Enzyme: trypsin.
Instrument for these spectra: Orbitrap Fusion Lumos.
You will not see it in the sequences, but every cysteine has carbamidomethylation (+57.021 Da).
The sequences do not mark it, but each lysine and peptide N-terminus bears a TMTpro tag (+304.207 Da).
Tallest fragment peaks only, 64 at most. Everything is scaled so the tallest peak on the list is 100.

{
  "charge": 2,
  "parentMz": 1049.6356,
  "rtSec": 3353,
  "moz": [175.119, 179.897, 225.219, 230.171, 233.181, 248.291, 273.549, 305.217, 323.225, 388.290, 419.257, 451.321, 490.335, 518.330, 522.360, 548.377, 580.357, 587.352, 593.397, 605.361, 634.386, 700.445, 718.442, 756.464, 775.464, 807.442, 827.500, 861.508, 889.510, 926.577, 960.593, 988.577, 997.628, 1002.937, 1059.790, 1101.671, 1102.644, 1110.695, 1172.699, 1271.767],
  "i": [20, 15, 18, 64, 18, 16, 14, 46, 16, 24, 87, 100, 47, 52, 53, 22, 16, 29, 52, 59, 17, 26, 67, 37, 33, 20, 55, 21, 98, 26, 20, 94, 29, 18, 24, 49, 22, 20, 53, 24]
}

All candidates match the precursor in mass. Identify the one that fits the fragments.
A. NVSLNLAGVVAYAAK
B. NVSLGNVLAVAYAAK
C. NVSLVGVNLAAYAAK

NVSLGNVLAVAYAAK, candidate B.

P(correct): 99%
Marked peaks:
305.217	whole tag
419.257	b1
451.321	y1
490.335	a2
518.330	b2
522.360	y2
587.352	b3-H2O
593.397	y3
605.361	b3
700.445	b4-H2O
718.442	b4
756.464	y4
775.464	b5
827.500	y5
889.510	b6
926.577	y6
988.577	b7
1101.671	b8
1110.695	y8
1172.699	b9
1271.767	b10